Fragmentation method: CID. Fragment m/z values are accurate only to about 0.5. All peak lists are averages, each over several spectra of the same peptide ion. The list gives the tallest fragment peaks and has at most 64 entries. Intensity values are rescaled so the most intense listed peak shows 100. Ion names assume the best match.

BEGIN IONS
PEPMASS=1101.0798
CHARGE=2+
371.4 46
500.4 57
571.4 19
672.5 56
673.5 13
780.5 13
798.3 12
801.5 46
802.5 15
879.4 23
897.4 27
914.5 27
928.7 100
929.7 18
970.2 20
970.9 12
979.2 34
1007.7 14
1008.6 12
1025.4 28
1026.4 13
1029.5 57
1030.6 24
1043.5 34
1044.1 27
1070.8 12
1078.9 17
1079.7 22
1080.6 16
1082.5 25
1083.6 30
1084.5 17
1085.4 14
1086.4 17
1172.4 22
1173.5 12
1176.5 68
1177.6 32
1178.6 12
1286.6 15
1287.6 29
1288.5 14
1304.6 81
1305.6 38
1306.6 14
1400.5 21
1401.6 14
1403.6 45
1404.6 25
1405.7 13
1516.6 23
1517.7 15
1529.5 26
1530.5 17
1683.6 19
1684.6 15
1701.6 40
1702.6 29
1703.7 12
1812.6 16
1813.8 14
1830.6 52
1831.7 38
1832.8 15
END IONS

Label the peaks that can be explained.
| m/z | ion |
|---|---|
| 371.4 | y3 |
| 500.4 | y4 |
| 571.4 | y5 |
| 672.5 | y6 |
| 801.5 | y7 |
| 914.5 | y8 |
| 1029.5 | y9 |
| 1176.5 | y10 |
| 1304.6 | y11 |
| 1403.6 | y12 |
| 1516.6 | y13 |
| 928.7 | y16^2+ |
| 979.2 | y17^2+ |
| 798.3 | b7 |
| 897.4 | b8 |
| 1025.4 | b9 |
| 1172.4 | b10 |
| 1287.6 | b11 |
| 1400.5 | b12 |
| 1529.5 | b13 |
| 1701.6 | b15 |
| 1286.6 | y11-H2O |
| 780.5 | b7-H2O |
| 879.4 | b8-H2O |
| 673.5 | y6 13C |
| 802.5 | y7 13C |
| 1026.4 | b9 13C |
| 1030.6 | y9 13C |
| 1173.5 | b10 13C |
| 1177.6 | y10 13C |
| 1288.5 | b11 13C |
| 1305.6 | y11 13C |
| 1401.6 | b12 13C |
| 1404.6 | y12 13C |
| 1517.7 | y13 13C |
| 1530.5 | b13 13C |
| 1702.6 | b15 13C |

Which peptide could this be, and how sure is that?
MLTPLELVQFDIETAEPVR
Certainty: 99%

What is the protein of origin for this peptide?
Long-chain fatty acid transport protein 5 (Slc27a5, Q9ES38), residues 460 to 478.

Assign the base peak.
The ion y16^2+ accounts for m/z 928.7: the last 16 residues (PLELVQFDIETAEPVR), charge 2+.